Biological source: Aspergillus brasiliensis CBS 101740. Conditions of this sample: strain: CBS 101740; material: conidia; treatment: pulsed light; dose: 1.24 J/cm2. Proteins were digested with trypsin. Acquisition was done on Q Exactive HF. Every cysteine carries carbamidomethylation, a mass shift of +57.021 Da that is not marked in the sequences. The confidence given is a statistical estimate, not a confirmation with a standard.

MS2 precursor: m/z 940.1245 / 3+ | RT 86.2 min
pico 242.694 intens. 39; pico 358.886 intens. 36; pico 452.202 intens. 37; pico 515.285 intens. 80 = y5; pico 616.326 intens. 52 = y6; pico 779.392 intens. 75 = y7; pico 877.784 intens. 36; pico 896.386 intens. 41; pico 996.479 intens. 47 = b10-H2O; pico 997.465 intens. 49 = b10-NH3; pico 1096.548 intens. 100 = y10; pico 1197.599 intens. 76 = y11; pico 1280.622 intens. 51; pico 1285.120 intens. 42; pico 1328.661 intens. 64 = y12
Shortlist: {"ATENQNTGVVFSEIMTGFIYTGPDVK": "60%", "another sequence or form": "40%"}